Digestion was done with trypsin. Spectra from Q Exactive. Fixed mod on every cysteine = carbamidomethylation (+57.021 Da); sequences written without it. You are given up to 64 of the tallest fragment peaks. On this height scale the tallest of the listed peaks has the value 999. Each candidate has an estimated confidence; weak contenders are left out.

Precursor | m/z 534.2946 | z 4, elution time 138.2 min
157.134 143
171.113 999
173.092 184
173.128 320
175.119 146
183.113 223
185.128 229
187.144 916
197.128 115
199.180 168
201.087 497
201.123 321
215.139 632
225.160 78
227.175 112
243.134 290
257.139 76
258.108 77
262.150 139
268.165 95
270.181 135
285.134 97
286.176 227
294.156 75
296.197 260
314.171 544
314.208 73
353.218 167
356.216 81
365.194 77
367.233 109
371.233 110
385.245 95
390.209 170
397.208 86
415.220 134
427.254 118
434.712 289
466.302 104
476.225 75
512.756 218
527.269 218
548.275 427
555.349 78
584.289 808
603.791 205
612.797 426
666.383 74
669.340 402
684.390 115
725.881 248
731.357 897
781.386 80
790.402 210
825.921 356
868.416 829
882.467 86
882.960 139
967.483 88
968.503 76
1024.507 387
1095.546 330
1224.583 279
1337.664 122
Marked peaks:
| m/z | ion |
|---|---|
| 175.119 | y1 |
| 262.150 | y2 |
| 390.209 | y3 |
| 527.269 | y4 |
| 584.289 | y5 |
| 731.357 | y6 |
| 868.416 | y7 |
| 434.712 | y7++ |
| 967.483 | y8 |
| 1024.507 | y9 |
| 512.756 | y9++ |
| 1095.546 | y10 |
| 548.275 | y10++ |
| 1224.583 | y11 |
| 612.797 | y11++ |
| 1337.664 | y12 |
| 669.340 | y12++ |
| 725.881 | y13++ |
| 790.402 | y14++ |
| 825.921 | y15++ |
| 882.467 | y16++ |
| 171.113 | b2 |
| 270.181 | b3 |
| 555.349 | b6 |
| 684.390 | b7 |
| 603.791 | y11-H2O++ |
| 353.218 | b4-H2O |
| 466.302 | b5-H2O |
| 666.383 | b7-H2O |
| 157.134 | int LA-CO |
| 173.092 | int AE-CO |
| 173.128 | int VT-CO |
| 183.113 | int VT-H2O |
| 185.128 | int LA |
| 187.144 | int TL-CO |
| 197.128 | int TL-H2O |
| 199.180 | int LL-CO |
| 201.087 | int AE |
| 201.123 | int VT |
| 215.139 | int TL |
| 227.175 | int LL |
| 243.134 | int EL |
| 257.139 | int HF-CO |
| 258.108 | int EAG |
| 268.165 | int TLA-H2O |
| 285.134 | int HF |
| 286.176 | int TLA |
| 294.156 | int GVH |
| 296.197 | int VTL-H2O |
| 314.171 | int LAE |
| 314.208 | int VTL |
| 356.216 | int ELL |
| 365.194 | int AGVH |
| 385.245 | int VTLA |
| 415.220 | int TLAE |
| 427.254 | int LAEL |
Sequences that fit: {"AVVTLAELLEAGVHFGHQSR": "99%"}
Theoretical neutral mass: 2133.1331 Da
Intensity explained: 95%
Backbone bonds with an ion: 18 of 19
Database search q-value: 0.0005
Observed mass: 2133.149 Da